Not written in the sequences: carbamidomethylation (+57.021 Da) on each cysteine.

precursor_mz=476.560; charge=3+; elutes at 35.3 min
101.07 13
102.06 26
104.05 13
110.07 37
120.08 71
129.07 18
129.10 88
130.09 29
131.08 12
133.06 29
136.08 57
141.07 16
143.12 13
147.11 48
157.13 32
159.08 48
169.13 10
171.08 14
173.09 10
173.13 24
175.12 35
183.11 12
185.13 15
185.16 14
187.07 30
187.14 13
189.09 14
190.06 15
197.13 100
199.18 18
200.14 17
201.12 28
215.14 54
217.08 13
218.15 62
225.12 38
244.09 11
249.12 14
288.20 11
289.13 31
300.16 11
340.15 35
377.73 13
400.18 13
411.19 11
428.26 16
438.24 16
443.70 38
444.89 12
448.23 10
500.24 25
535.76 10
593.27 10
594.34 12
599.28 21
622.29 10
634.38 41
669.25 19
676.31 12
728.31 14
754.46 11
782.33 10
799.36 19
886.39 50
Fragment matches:
102.06 → a1
110.07 → imm H
129.10 → y1-18
130.09 → y1-17
147.11 → y1
200.14 → y2-18
201.12 → y2-17
215.14 → a2
218.15 → y2
225.12 → b2-18
300.16 → int(LDA)
340.15 → b3-18
400.18 → y7^2
411.19 → b4-18
443.70 → y8^2
500.24 → y9^2
535.76 → y10^2
593.27 → y11^2
599.28 → y5
728.31 → y6
782.33 → y7-17
799.36 → y7
886.39 → y8
Top candidate: ELDALSAEHEDAK
Reliability: 99%
Share of listed intensity explained: 44%
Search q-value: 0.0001
Protein: Ankyrin repeat protein 1 (GL50803_00115478, A8BR64)
Residues: 579-591
Order taken from the database: E1-L2, H9-D11

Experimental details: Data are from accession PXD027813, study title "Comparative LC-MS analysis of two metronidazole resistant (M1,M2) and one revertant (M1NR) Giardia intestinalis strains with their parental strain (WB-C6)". The material is from Giardia lamblia ATCC 50803. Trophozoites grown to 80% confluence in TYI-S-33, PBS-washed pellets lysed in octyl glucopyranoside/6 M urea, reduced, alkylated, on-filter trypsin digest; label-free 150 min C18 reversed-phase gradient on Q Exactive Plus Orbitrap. Conditions of this sample: material: trophozoite cells; medium: TYI-S-33; strain: WB-C6; genotype: parental, metronidazole sensitive. Cleavage enzyme: trypsin. The mass spectrometer used was Q Exactive Plus, with HCD as the fragmentation method.